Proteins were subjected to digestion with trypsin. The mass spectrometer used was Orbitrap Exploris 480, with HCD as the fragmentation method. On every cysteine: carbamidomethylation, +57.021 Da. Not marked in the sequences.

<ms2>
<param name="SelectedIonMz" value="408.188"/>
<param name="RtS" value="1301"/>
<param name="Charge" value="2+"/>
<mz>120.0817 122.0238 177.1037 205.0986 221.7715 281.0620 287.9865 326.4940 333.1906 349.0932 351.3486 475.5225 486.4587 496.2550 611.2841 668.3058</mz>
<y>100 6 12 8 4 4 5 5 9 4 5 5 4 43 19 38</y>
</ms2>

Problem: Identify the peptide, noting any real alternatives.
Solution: FGDYGTR (very strong, 99%)

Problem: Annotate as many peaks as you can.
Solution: 120.0817 -> imm. F, 177.1037 -> a2, 205.0986 -> b2, 333.1906 -> y3, 496.2550 -> y4, 611.2841 -> y5, 668.3058 -> y6

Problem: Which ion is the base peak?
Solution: At m/z 120.0817 the ion is imm. F, which denotes the immonium ion of phenylalanine.

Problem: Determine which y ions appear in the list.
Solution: y3, y4, y5 and y6.

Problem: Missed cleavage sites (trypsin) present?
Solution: Zero.

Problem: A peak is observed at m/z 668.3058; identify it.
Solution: Ion: y6. m/z: 668.3058. Corresponds to the last 6 residues (GDYGTR), charge 1+.